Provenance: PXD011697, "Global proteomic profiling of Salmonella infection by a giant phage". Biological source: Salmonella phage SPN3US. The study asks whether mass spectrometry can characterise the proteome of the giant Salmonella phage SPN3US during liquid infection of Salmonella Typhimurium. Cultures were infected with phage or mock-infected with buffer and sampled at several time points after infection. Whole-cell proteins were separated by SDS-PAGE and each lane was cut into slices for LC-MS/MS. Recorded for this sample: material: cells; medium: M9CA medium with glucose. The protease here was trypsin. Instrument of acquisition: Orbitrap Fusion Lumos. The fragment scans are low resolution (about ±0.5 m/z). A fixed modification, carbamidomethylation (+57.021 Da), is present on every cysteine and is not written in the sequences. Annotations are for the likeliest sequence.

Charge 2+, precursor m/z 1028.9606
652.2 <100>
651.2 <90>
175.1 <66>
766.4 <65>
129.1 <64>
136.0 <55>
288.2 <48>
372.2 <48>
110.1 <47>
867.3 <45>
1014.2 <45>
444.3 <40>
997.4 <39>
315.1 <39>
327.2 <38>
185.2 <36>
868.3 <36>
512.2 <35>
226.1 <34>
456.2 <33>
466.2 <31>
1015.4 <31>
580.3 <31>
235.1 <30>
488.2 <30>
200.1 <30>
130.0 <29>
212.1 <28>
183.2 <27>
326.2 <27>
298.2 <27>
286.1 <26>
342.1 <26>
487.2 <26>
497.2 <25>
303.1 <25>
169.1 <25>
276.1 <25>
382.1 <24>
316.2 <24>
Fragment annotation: 175.1 is y1 +R | 466.2 is y4 +FSG | 651.2 is y6 +GQ | 766.4 is y7 +N[+0.9840] | 867.3 is y8 +T | 1014.2 is y9 +F | 512.2 is b4 | 1015.4 is y9 M+1
Putative peptide: YSM[+15.9949]NISMSLFTN[+0.9840]GQFSGR (more likely than not) / YSMNISM[+15.9949]SLFTNGQ[+0.9840]FSGR (less likely) / YSM[+15.9949]NISMSLFTNGQ[+0.9840]FSGR (less likely)
The doubt is over which residue is modified.
From protein: Putative major capsid protein (SPN3US_0075, G5DEG8)
Residues: 376-393
Taxon: Salmonella phage
Measured neutral mass: 2055.907 Da